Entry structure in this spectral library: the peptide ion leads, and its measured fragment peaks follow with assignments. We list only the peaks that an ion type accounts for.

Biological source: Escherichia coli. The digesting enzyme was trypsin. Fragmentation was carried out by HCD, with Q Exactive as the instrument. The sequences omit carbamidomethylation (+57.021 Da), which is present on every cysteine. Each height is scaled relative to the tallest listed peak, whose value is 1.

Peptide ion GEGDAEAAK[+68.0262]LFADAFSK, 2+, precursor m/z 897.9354
102.055/0.25 imm(E)
120.081/0.89 imm(F)
129.103/0.96 y1-H2O+
147.113/0.35 y1+
159.077/0.48 a2+
187.072/0.97 b2+
201.087/0.37 int(AE)
226.083/0.25 b3-H2O+
234.145/0.64 y2+
244.093/0.54 b3+
258.108/0.25 int(ADA)
268.166/0.27 int(AK[+68.0262])
339.203/0.36 int(AAK[+68.0262])
341.110/0.25 b4-H2O+
359.120/0.34 b4+
381.214/0.42 y3+
412.146/0.27 b5-H2O+
430.155/0.24 b5+
452.249/0.65 y4+
567.277/0.46 y5+
638.315/0.62 y6+
785.384/1.00 y7+
1094.590/0.63 y9+
1165.625/0.68 y10+
1236.663/0.66 y11+
1365.704/0.27 y12+
Probability: 0.99

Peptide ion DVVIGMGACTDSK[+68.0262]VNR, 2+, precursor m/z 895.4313
104.053/0.06 imm(M)
175.119/0.16 y1+
185.165/0.10 int(VI-CO)
187.108/0.39 a2+
189.069/0.05 int(GM)
213.159/0.06 int(VI)
215.103/1.00 b2+
246.091/0.05 int(GMG)
270.182/0.09 int(VIG)
289.162/0.18 y2+
314.171/0.80 b3+
317.129/0.06 int(GMGA)
388.231/0.10 y3+
427.258/0.06 b4+
484.278/0.16 b5+
584.349/0.06 y4+
671.384/0.37 y5+
786.411/0.12 y6+
887.458/0.21 y7+
1047.490/0.37 y8+
1118.522/0.16 y9+
1175.548/0.61 y10+
1306.591/0.18 y11+
1363.610/0.69 y12+
1476.695/0.18 y13+
Probability: 0.99